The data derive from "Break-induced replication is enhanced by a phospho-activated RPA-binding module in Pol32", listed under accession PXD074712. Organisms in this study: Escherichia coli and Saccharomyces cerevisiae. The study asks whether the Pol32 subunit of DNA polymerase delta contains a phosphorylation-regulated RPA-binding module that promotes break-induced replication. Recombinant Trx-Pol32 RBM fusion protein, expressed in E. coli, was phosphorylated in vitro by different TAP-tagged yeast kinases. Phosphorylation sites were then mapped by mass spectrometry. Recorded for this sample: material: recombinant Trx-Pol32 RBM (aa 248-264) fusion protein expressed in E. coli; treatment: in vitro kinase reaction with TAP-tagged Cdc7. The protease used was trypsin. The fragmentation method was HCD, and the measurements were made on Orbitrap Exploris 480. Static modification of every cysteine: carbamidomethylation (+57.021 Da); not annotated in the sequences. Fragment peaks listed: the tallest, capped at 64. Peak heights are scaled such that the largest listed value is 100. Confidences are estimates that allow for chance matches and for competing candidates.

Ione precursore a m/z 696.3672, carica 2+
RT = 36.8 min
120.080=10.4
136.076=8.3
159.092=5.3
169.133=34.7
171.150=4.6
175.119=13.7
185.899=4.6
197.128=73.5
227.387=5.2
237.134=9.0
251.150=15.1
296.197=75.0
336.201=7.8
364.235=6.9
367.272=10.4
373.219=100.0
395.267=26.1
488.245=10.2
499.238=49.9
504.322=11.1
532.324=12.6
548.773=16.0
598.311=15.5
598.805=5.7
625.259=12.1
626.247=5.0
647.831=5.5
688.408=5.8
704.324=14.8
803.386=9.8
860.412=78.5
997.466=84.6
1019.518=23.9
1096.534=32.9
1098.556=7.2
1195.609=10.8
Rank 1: PVVVHGVSEDPTR (very high)
PTMs: none
Molecular formula: C60H98N18O20
Error: -0.5 ppm
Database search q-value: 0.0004
Taxon: Escherichia coli
Cleavage: one end was not made by the enzyme
Stretches of unproven order: S8-E9, P11-T12
Peak annotations:
| m/z | ion |
|---|---|
| 169.133 | a2 |
| 175.119 | y1 |
| 197.128 | b2 |
| 237.134 | int(VH) |
| 296.197 | b3 |
| 336.201 | int(VVH) |
| 367.272 | a4 |
| 373.219 | y3 |
| 395.267 | b4 |
| 488.245 | y4 |
| 499.238 | y9++ |
| 532.324 | b5 |
| 548.773 | y10++ |
| 598.311 | y11++ |
| 647.831 | y12++ |
| 688.408 | b7 |
| 704.324 | y6 |
| 803.386 | y7 |
| 860.412 | y8 |
| 997.466 | y9 |
| 1019.518 | b10 |
| 1096.534 | y10 |
| 1098.556 | b11-H2O |
| 1195.609 | y11 |